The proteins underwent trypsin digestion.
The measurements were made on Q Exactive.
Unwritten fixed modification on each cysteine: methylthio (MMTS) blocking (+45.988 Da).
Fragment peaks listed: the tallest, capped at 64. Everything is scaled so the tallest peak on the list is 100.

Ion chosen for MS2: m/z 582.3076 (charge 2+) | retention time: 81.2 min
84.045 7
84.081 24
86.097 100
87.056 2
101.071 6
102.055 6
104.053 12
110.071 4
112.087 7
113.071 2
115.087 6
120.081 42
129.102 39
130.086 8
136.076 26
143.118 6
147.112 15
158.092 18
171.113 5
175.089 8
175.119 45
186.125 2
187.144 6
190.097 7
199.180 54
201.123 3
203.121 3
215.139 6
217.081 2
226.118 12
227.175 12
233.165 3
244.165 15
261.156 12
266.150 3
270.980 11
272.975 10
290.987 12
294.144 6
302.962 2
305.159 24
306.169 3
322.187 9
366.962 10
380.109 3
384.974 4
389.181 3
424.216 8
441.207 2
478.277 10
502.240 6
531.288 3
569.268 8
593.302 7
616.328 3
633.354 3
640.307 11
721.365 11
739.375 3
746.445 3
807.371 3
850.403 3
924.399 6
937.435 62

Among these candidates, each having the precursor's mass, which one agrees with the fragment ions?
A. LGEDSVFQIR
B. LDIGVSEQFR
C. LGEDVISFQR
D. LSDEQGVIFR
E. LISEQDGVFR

Result: E, LISEQDGVFR. Count the b and y ions that match: 2 for A, 2 for B, 2 for C, 3 for D and 8 for E.

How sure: almost certain
Fragment assignments: 175.119 = y1 +R, 322.187 = y2 +F, 478.277 = y4 +GV, 593.302 = y5 +D, 721.365 = y6 +Q, 850.403 = y7 +E, 937.435 = y8 +S, 227.175 = b2 +LI, 158.092 = y1-NH3, 305.159 = y2-NH3, 199.180 = a2, 201.123 = IS internal, 217.081 = SE internal, 84.045 = immonium E-H2O, 86.097 = immonium L/I, 101.071 = immonium Q, 102.055 = immonium E, 112.087 = immonium R-NH3, 120.081 = immonium F